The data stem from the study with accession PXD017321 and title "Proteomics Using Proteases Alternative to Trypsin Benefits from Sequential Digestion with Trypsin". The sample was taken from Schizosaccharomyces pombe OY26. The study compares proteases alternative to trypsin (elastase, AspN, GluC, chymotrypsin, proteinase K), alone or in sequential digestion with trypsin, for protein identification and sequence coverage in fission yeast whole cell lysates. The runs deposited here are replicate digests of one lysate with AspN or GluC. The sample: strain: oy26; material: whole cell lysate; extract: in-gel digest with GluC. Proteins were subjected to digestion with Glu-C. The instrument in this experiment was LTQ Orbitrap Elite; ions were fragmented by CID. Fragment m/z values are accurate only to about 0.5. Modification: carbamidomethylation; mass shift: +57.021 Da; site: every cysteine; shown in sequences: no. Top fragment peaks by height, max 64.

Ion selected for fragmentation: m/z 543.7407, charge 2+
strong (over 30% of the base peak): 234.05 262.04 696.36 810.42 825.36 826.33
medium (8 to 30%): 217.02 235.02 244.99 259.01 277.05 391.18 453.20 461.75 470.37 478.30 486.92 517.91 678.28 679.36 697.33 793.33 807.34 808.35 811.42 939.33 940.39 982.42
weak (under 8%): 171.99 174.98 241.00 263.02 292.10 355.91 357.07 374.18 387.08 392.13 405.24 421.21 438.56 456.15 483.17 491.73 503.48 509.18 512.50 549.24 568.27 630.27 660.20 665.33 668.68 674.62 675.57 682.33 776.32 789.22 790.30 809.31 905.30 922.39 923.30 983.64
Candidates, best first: {"NFEKYQEE": "99%"}
PTMs: none | Formula: C48H67N11O18 | Matched intensity: 70% | Bond coverage: 7 of 7 | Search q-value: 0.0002 | From protein: Ran-specific GTPase-activating protein 1 (sbp1, Q09717) | Precursor neutral mass: 1085.467 Da
Identified fragments: 234.05 a2, 244.99 b2-NH3, 259.01 y2-H2O, 262.04 b2, 277.05 y2, 374.18 b3-NH3, 387.08 y3-H2O, 391.18 b3, 392.13 b3 isotope, 405.24 y3, 470.37 b7++, 486.92 y7++, 568.27 y4, 665.33 b5-NH3, 678.28 y5-H2O, 682.33 b5, 696.36 y5, 697.33 y5 isotope, 793.33 b6-NH3, 807.34 y6-H2O, 810.42 b6, 811.42 b6 isotope, 825.36 y6, 826.33 y6 isotope, 922.39 b7-NH3, 923.30 b7-NH3 isotope, 939.33 b7, 940.39 b7 isotope